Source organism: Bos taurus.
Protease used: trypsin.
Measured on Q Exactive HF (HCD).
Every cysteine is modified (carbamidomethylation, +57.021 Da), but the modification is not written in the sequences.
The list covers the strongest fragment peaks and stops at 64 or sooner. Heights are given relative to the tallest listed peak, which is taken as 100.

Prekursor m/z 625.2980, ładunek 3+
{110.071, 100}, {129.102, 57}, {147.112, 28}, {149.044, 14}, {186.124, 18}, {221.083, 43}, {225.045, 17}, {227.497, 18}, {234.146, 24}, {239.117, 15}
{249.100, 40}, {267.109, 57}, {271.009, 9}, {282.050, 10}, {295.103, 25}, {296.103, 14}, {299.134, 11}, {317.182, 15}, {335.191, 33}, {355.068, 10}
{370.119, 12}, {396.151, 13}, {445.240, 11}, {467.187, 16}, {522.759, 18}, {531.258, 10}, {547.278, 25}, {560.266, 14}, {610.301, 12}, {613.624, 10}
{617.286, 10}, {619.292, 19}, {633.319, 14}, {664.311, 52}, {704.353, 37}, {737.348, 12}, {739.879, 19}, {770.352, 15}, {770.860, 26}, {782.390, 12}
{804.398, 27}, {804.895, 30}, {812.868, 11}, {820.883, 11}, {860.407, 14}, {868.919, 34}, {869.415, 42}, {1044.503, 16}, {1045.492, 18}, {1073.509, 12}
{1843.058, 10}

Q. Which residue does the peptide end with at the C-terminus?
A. Residue: lysine (K).

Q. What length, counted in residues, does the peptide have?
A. It has 17 residues.

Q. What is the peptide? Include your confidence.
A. HEEAPGHRPTTNPN[Deamidated]TSK
Chance of being right: 0.98

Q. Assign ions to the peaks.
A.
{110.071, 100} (immonium H), {129.102, 57} (y1-H2O), {147.112, 28} (y1), {149.044, 14} (?), {186.124, 18} (?), {221.083, 43} (?), {225.045, 17} (?), {227.497, 18} (?), {234.146, 24} (y2), {239.117, 15} (a2)
{249.100, 40} (b2-H2O), {267.109, 57} (b2), {271.009, 9} (?), {282.050, 10} (?), {295.103, 25} (?), {296.103, 14} (?), {299.134, 11} (?), {317.182, 15} (y3-H2O), {335.191, 33} (y3), {355.068, 10} (?)
{370.119, 12} (?), {396.151, 13} (b3), {445.240, 11} (?), {467.187, 16} (b4), {522.759, 18} (?), {531.258, 10} (?), {547.278, 25} (y5), {560.266, 14} (?), {610.301, 12} (?), {613.624, 10} (?)
{617.286, 10} (?), {619.292, 19} (precursor-H2O 3+), {633.319, 14} (?), {664.311, 52} (b12 2+), {704.353, 37} (y13 2+), {737.348, 12} (?), {739.879, 19} (y14 2+), {770.352, 15} (b14 2+), {770.860, 26} (b14 2+ isotope), {782.390, 12} (?)
{804.398, 27} (y15 2+), {804.895, 30} (y15 2+ isotope), {812.868, 11} (?), {820.883, 11} (b15 2+), {860.407, 14} (y16-NH3 2+), {868.919, 34} (y16 2+), {869.415, 42} (y16 2+ isotope), {1044.503, 16} (?), {1045.492, 18} (?), {1073.509, 12} (?)
{1843.058, 10} (?)

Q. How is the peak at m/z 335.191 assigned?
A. The peak at m/z 335.191 is the ion y3, which here means the last 3 residues (TSK), charge 1+.

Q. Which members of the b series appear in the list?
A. b2, b3, b4, b12, b14 and b15.